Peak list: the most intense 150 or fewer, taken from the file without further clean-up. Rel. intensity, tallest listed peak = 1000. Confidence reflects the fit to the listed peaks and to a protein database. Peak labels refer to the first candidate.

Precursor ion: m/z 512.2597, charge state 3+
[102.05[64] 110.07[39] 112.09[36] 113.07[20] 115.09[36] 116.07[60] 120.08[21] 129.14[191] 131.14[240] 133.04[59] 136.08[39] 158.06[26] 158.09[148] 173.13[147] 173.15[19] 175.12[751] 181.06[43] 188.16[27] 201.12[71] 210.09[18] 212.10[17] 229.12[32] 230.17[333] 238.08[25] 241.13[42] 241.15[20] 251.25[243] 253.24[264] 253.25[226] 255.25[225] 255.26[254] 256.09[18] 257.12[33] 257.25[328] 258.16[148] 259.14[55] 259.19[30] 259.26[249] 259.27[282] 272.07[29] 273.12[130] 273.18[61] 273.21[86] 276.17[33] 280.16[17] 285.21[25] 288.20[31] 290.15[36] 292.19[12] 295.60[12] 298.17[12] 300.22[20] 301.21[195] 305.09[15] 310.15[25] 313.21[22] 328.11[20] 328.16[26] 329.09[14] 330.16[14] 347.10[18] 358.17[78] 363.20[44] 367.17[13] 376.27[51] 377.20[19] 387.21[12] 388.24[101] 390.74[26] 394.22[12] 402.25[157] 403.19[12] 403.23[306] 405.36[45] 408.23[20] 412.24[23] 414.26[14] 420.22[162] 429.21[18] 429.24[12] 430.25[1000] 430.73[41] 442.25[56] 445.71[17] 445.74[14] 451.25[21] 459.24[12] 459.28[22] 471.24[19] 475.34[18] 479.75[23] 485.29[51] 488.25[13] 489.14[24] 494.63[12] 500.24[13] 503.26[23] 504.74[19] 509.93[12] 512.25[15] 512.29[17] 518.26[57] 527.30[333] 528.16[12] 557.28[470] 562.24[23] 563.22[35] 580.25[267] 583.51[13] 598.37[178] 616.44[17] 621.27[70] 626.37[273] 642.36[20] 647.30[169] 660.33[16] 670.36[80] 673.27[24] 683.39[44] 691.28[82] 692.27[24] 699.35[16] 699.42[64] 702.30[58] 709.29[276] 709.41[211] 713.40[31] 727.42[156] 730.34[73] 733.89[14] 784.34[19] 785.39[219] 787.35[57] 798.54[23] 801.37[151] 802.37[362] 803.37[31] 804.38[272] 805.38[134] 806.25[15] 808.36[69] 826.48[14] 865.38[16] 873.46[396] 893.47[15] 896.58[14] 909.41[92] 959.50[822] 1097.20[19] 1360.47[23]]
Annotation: [(175.12, "y1"), (276.17, "y2"), (363.20, "y3"), (420.22, "y4"), (580.25, "y5"), (709.29, "y6"), (808.36, "y7"), (909.41, "y8"), (504.74, "y9^2"), (301.21, "b1"), (430.25, "b2"), (527.30, "b3"), (626.37, "b4"), (727.42, "b5"), (826.48, "b6"), (158.09, "y1-NH3"), (258.16, "y2-H2O"), (259.14, "y2-NH3"), (403.19, "y4-NH3"), (562.24, "y5-H2O"), (563.22, "y5-NH3"), (691.28, "y6-H2O"), (692.27, "y6-NH3"), (412.24, "b2-H2O"), (709.41, "b5-H2O"), (273.21, "a1"), (402.25, "a2"), (598.37, "a4"), (699.42, "a5"), (280.16, "int(PVT-H2O)"), (298.17, "int(PVT)"), (305.09, "int(C(cam)GS)"), (329.09, "int(EC(cam)G-H2O)"), (330.16, "int(TVE)"), (347.10, "int(EC(cam)G)"), (102.05, "immonium E"), (112.09, "immonium R-NH3"), (133.04, "immonium C(cam)"), (230.17, "tag ion"), (129.14, "tag reporter"), (131.14, "tag reporter")]
Hits:
1. (tmt)-AEPVTVEC(cam)GSTR | 99%
Calculated mass: 1533.7660 Da | Error: -5.7 ppm | Matched intensity: 42% | Bond coverage: 11 of 11 | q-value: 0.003 | Species: Mytilus galloprovincialis | Measured neutral mass: 1533.757 Da | Termini: one end was not made by the enzyme

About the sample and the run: The sample is from Mytilus galloprovincialis. The proteins had been digested by trypsin. Measurements were performed with LTQ Orbitrap Elite as the instrument.